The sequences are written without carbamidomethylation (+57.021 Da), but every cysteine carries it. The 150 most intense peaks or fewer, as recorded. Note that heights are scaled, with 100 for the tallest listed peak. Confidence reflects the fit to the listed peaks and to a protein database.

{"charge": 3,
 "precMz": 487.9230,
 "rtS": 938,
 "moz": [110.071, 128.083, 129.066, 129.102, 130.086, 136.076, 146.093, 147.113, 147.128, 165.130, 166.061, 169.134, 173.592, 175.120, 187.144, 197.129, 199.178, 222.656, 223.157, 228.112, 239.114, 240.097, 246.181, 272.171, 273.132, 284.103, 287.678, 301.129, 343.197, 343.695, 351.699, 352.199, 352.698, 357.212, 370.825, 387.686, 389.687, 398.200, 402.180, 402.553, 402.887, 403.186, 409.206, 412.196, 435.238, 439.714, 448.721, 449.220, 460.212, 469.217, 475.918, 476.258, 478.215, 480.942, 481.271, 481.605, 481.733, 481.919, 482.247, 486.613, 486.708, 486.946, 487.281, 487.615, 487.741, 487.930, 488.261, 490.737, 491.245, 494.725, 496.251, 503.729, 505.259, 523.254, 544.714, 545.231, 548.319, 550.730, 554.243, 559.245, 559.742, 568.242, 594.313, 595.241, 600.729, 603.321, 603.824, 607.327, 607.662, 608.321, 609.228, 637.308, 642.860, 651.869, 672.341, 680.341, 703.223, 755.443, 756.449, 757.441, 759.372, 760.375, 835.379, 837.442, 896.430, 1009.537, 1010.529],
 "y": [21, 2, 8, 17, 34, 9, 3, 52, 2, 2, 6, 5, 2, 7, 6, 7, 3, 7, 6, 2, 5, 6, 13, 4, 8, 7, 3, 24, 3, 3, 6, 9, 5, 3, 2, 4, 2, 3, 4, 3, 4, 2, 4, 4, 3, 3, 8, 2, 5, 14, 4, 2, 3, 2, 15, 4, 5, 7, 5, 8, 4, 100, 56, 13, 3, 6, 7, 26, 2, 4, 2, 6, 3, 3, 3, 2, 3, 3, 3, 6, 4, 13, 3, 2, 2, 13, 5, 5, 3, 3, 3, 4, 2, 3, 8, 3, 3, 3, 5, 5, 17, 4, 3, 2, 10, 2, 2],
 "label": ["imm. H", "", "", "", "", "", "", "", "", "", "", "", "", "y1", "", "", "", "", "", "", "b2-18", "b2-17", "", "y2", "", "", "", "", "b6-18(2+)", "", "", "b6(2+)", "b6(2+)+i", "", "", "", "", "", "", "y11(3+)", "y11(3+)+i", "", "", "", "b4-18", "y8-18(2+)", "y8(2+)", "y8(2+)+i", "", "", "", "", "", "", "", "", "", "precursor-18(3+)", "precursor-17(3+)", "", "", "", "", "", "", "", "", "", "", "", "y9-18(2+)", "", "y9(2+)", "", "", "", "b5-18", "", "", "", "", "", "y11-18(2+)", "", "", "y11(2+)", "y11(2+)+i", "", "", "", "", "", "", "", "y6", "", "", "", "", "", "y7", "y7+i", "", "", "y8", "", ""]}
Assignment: QQPVIHSGQTNPR
How sure: almost certain, 99%
Mods: none
Formula: C61H100N22O20
Share of listed intensity explained: 20%
Cleavages seen: 7 of 12
Protein: Pancreatic progenitor cell differentiation and proliferation factor (Ppdpf, Q9CR37)
Taxon: Mus musculus
Observed mass: 1460.747 Da

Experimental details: Species listed for the study: Homo sapiens and Mus musculus. Recorded for this sample: strain: C57BL/6; material: cerebellum; genotype: wild type; extract: whole tissue lysate (8 M urea); method: Orbitrap Exploris 480. enzyme=trypsin. Fragmentation by HCD.